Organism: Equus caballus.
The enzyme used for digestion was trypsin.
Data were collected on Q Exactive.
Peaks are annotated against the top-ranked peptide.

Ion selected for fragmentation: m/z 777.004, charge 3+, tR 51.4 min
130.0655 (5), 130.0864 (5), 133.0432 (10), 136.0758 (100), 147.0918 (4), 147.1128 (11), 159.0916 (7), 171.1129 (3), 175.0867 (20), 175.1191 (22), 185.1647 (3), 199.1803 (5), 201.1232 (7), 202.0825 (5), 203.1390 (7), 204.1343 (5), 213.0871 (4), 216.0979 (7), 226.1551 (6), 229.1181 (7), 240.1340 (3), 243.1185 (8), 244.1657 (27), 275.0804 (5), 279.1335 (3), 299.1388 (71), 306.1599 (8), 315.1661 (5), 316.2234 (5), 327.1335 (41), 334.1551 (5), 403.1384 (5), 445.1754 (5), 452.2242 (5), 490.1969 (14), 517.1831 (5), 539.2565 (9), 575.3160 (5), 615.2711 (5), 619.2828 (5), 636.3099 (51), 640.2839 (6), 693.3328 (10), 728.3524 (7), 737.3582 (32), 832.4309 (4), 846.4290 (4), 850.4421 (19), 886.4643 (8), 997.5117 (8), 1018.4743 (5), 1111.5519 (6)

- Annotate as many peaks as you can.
  175.1191 y1; 452.2242 y3; 539.2565 y4; 636.3099 y5; 737.3582 y6; 850.4421 y7; 997.5117 y8; 1111.5519 y9; 327.1335 b2; 490.1969 b3; 619.2828 y5-NH3; 832.4309 y7-H2O; 299.1388 a2; 202.0825 internal SN; 275.0804 internal C[+57.0215]N; 403.1384 internal C[+57.0215]NQ; 517.1831 internal C[+57.0215]NQN; 133.0432 immonium C(cam); 136.0758 immonium Y

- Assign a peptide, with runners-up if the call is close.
  YYYYYC[+57.0215]NQNFLTPSNYR
Assignment confidence: 0.99
Other possibilities: none

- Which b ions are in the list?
  b2 and b3.